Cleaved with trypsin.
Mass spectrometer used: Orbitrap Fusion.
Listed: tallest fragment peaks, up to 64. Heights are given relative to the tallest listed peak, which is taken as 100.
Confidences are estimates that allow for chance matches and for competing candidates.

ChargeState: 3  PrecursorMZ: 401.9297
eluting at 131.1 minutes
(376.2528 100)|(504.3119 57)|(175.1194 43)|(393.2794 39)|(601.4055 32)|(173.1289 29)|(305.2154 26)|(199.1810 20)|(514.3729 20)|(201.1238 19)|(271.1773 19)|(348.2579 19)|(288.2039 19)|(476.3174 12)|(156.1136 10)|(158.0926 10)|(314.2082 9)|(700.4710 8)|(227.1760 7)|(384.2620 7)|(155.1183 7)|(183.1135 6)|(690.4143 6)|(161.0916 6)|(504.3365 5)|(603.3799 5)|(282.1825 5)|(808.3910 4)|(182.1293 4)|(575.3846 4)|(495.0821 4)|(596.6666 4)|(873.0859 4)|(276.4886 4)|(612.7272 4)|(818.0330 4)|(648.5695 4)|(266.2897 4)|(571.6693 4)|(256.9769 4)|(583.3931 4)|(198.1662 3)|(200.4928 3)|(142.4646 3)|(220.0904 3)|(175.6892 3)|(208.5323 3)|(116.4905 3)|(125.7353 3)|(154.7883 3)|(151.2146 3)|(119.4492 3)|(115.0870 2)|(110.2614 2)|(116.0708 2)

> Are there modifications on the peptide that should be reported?
Yes, it has a TMTpro tag on the N-terminus.

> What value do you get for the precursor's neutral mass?
Neutral mass = 3 × (m/z − 1.00728) = 1202.767 Da.

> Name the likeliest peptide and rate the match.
{"[TMTpro]-AQVSLLIR": "almost certain"}

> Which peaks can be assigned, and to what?
376.25: b1, 504.31: b2, 175.12: y1, 601.41: y5, 173.13: int(SL-CO), 305.22: cleaved tag, 199.18: int(LL-CO), 514.37: y4, 201.12: int(SL), 271.18: y2-NH3, 348.26: a1, 288.20: y2, 476.32: a2, 158.09: y1-NH3, 314.21: int(SLL), 700.47: y6, 227.18: int(LL), 384.26: y3-NH3, 183.11: int(SL-H2O), 690.41: b4, 603.38: b3, 575.38: a3, 583.39: y5-H2O

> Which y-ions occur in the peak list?
y1, y2, y4, y5 and y6.

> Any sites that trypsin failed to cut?
It has none.

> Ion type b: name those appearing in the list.
b1, b2, b3 and b4.

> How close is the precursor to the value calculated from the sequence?
The expected m/z is 401.9297, making the error +0.1 ppm.